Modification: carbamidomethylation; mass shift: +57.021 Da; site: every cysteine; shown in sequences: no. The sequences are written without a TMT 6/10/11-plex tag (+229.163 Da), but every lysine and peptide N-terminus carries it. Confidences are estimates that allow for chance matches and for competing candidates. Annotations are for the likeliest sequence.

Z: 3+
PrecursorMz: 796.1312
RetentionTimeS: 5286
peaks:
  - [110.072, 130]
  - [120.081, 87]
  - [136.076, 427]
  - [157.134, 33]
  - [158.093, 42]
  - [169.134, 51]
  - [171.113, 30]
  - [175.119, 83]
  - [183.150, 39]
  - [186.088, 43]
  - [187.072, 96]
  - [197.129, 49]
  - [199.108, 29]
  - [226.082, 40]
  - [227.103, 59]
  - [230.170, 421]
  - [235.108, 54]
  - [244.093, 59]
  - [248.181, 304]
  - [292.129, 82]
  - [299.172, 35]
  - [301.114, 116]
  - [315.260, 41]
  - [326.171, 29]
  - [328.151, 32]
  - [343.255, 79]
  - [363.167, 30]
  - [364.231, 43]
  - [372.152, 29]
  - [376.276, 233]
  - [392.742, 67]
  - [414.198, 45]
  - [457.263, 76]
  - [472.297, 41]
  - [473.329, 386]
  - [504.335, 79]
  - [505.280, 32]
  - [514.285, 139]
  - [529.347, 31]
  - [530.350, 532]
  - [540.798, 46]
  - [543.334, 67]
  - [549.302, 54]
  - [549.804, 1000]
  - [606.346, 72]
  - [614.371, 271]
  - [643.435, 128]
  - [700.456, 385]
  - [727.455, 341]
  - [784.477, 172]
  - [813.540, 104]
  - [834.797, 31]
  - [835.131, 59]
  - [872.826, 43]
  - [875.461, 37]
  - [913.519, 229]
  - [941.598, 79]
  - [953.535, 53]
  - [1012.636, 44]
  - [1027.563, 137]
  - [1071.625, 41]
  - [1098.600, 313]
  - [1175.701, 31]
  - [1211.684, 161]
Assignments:
  376.276 y1 +K
  473.329 y2 +P
  530.350 y3 +G
  643.435 y4 +L
  700.456 y5 +G
  813.540 y6 +I
  941.598 y8 +GA
  1012.636 y9 +A
  1175.701 y10 +Y
  343.255 b1 +I
  472.297 b2 +E
  543.334 b3 +A
  614.371 b4 +A
  727.455 b5 +L
  784.477 b6 +G
  913.519 b7 +E
  1027.563 b8 +N
  1098.600 b9 +A
  1211.684 b10 +L
  315.260 a1
  158.093 int. NA-CO
  171.113 int. LG
  186.088 int. NA
  187.072 int. GE
  226.082 int. EN-H2O
  235.108 int. YA
  244.093 int. EN
  292.129 int. YAG
  299.172 int. NAL
  301.114 int. GEN
  363.167 int. YAGA
  372.152 int. GENA
  414.198 int. LGEN
  136.076 immonium Y
  230.170 intact tag
Top hit: IEAALGENALYAGAIGLGPK
Chance of being right: 99%
Modified residues: only the fixed ones; Calculated mass: 2385.3673 Da; Precursor error: +1.9 ppm; Matched intensity: 65%; Source protein: Enolase (eno, Q31QJ8); Location: 409-428; Species: Synechococcus elongatus

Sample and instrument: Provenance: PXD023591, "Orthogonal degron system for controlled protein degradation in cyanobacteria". The sample was obtained from Synechococcus elongatus PCC 7942 = FACHB-805. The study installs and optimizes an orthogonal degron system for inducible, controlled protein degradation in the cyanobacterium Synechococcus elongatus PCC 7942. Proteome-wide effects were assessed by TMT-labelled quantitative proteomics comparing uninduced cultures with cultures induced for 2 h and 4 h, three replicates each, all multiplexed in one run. Experimental condition: strain: PCC 7942; method: TMT labelling, nanoLC-MS/MS Q Exactive HF-X, HCD DDA; mixed conditions: uninduced, 2 h induced, 4 h induced degron system (3 replicates each). For digestion, trypsin was used.